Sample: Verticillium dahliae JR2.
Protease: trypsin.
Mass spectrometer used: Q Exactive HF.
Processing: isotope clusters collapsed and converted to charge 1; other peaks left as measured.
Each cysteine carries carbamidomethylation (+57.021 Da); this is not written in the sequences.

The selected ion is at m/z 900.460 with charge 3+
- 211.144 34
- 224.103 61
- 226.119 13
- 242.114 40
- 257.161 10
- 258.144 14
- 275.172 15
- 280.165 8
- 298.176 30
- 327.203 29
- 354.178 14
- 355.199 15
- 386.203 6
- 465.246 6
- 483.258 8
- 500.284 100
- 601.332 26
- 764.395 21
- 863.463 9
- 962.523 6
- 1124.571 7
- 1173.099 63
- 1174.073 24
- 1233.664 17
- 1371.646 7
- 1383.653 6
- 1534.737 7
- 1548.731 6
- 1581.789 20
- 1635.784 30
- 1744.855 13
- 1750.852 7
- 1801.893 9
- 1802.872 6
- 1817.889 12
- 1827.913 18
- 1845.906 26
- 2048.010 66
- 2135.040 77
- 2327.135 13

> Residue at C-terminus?
Lysine [K].

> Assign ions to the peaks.
211.144	PI internal
224.103	b(3)-H2O
226.119	PQ internal
242.114	b(3)
257.161	y(2)-H2O
258.144	y(2)-NH3
275.172	y(2)
280.165	SPI-H2O internal
298.176	SPI internal
327.203	a(4)
354.178	PQQ internal
355.199	b(4)
386.203	y(3)-NH3
483.258	y(4)-NH3
500.284	y(4)
601.332	y(5)
764.395	y(6)
863.463	y(7)
962.523	y(8)
1124.571	y(19)^2
1173.099	y(20)^2
1233.664	y(10)
1750.852	y(14)
1845.906	y(15)-H2O
2048.010	y(17)
2135.040	y(18)

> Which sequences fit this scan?
* GSPIPISPSIDTWDRDVVYTPQQK, probability 99%